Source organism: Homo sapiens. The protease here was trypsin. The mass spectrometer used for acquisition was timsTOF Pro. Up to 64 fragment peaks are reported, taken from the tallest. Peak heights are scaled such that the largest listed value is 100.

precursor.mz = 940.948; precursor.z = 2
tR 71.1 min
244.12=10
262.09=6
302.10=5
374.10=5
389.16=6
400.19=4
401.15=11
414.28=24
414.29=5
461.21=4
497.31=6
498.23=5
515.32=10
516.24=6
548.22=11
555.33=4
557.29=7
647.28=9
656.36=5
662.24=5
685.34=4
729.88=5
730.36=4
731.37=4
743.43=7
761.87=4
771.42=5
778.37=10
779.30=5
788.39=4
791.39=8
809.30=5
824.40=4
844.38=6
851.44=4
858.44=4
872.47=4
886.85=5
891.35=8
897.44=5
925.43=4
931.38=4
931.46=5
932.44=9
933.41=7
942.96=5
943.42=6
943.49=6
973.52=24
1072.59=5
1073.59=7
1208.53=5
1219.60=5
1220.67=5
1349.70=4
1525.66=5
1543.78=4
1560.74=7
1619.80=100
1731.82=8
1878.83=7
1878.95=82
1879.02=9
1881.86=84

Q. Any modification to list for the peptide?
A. Yes. To report: propionamide on C2 and propionamide on C4.

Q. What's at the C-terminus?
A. Lysine, symbol K.

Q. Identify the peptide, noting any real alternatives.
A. SC(+71.04)PC(+71.04)EFVTEDLTPGLK, probability 99%

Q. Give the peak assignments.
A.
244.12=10 ?
262.09=6 b2
302.10=5 ?
374.10=5 ?
389.16=6 ?
400.19=4 ?
401.15=11 int PC(+71.04)E
414.28=24 y4
414.29=5 ?
461.21=4 ?
497.31=6 y5-H2O
498.23=5 ?
515.32=10 y5
516.24=6 ?
548.22=11 int PC(+71.04)EF
555.33=4 ?
557.29=7 ?
647.28=9 int PC(+71.04)EFV
656.36=5 ?
662.24=5 b5
685.34=4 ?
729.88=5 ?
730.36=4 ?
731.37=4 ?
743.43=7 y7
761.87=4 y13 2+
771.42=5 ?
778.37=10 ?
779.30=5 ?
788.39=4 ?
791.39=8 ?
809.30=5 b6
824.40=4 ?
844.38=6 ?
851.44=4 ?
858.44=4 ?
872.47=4 y8
886.85=5 ?
891.35=8 ?
897.44=5 y15 2+
925.43=4 ?
931.38=4 ?
931.46=5 ?
932.44=9 prec-NH3 2+
933.41=7 ?
942.96=5 ?
943.42=6 ?
943.49=6 ?
973.52=24 y9
1072.59=5 y10
1073.59=7 ?
1208.53=5 ?
1219.60=5 ?
1220.67=5 ?
1349.70=4 ?
1525.66=5 ?
1543.78=4 ?
1560.74=7 ?
1619.80=100 y14
1731.82=8 ?
1878.83=7 ?
1878.95=82 ?
1879.02=9 ?
1881.86=84 ?

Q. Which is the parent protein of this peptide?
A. Potassium voltage-gated channel subfamily KQT member 2 (KCNQ2, O43526), residues 522 to 537.

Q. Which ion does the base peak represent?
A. What appears at m/z 1619.80 is y14, namely the last 14 residues (PCEFVTEDLTPGLK), charge 1+.

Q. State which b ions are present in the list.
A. b2, b5 and b6.